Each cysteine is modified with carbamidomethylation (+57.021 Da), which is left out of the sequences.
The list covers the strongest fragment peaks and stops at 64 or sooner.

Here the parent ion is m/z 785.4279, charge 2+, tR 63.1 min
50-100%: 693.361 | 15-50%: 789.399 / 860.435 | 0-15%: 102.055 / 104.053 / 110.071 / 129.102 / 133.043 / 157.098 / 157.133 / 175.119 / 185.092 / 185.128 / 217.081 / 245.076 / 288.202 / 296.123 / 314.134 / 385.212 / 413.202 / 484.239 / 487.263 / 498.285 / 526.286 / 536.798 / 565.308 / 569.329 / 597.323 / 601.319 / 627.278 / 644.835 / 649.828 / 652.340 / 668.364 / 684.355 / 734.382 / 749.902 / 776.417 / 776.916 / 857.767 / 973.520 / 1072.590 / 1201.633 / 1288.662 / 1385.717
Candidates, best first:
  AIPSEVLAHSYNLR [0.90]
Elemental formula: C70H112N20O21; Calculated monoisotopic mass: 1568.8311 Da; Explained intensity: 93%; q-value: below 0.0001; Residues whose order the peaks leave open: Y11-N12
Ions assigned: 102.055 [Imm-E] | 110.071 [Imm-H] | 157.098 [PS-28 internal] | 157.133 [a2] | 175.119 [y1] | 185.092 [PS internal] | 185.128 [b2] | 217.081 [SE internal] | 288.202 [y2] | 296.123 [PSE-18 internal] | 314.134 [PSE internal] | 413.202 [PSEV internal] | 487.263 [y8^2+] | 526.286 [PSEVL internal] | 536.798 [y9^2+] | 565.308 [y4] | 569.329 [a6] | 597.323 [b6] | 601.319 [y10^2+] | 644.835 [y11^2+] | 652.340 [y5] | 684.355 [y12-18^2+] | 693.361 [y12^2+] | 749.902 [y13^2+] | 776.417 [precursor-18^2+] | 776.916 [precursor-18^2+ iso1] | 789.399 [y6] | 860.435 [y7] | 973.520 [y8] | 1072.590 [y9] | 1201.633 [y10] | 1288.662 [y11] | 1385.717 [y12]

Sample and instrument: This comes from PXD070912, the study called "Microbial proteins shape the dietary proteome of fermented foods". Metaproteomic survey of 17 fermented foods, each analysed in triplicate, to measure how much microbial protein contributes to the food proteome. This subset holds three tempeh runs. Sample conditions: material: tempeh; extract: SDS lysate, S-Trap tryptic peptides. Protease: trypsin. Note that the data were acquired on Orbitrap Exploris 480 with HCD fragmentation.